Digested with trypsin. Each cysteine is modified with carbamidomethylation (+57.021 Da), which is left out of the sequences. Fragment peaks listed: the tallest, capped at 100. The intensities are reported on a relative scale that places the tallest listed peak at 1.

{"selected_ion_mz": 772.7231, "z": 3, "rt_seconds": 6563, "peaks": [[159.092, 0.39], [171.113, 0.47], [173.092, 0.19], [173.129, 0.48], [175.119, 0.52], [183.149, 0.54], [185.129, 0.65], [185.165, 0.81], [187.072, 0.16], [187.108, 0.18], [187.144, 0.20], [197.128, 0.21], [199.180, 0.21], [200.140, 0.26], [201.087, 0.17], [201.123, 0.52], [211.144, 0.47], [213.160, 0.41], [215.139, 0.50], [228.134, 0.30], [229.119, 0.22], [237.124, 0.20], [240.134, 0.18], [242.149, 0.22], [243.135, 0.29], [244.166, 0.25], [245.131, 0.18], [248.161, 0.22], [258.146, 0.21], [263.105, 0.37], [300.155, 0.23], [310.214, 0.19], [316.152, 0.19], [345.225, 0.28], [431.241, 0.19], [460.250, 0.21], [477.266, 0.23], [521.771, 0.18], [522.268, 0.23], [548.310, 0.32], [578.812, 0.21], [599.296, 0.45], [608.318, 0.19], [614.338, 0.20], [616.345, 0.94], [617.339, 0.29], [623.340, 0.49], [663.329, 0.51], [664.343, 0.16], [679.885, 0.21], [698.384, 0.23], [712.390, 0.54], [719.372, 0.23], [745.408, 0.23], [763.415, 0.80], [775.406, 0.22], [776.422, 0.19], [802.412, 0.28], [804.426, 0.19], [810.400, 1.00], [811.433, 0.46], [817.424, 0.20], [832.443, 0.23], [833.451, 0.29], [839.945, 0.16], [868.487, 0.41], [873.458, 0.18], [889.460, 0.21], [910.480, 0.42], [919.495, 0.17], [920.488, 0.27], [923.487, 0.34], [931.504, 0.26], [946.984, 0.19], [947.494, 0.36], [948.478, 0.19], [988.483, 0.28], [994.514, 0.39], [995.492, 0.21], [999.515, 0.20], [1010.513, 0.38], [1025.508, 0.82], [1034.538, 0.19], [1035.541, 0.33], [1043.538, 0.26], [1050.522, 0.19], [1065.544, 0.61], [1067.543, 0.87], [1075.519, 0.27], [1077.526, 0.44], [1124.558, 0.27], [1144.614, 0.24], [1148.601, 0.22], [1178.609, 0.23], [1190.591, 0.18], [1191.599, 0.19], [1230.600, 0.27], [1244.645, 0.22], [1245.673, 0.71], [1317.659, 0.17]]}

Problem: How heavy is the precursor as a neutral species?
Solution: Result 2315.147 Da; calc: (m/z − 1.00728) × 3.

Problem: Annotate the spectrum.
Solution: 248.161 [y2], 477.266 [y4], 548.310 [y5], 663.329 [y6], 810.400 [y7], 923.487 [y8], 1010.513 [y9], 1067.543 [y10], 1230.600 [y11], 211.144 [b2], 310.214 [b3], 599.296 [b6], 712.390 [b7], 868.487 [b9], 999.515 [b10], 1050.522 [y10-NH3], 183.149 [a2], 240.134 [internal GSL-H2O], 258.146 [internal GSL], 316.152 [internal SDI]

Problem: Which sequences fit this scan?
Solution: PIVSSDIVGMSYGSLFDATQTK
Confidence: 99%
Other possibilities: n/a

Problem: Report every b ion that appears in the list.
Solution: b2, b3, b6, b7, b9 and b10.

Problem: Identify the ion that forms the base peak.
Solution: Ion y7 is the peak at m/z 810.400: the last 7 residues (FDATQTK), charge 1+.

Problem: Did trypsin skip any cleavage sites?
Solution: Zero.

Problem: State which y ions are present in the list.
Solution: y2, y4, y5, y6, y7, y8, y9, y10 and y11.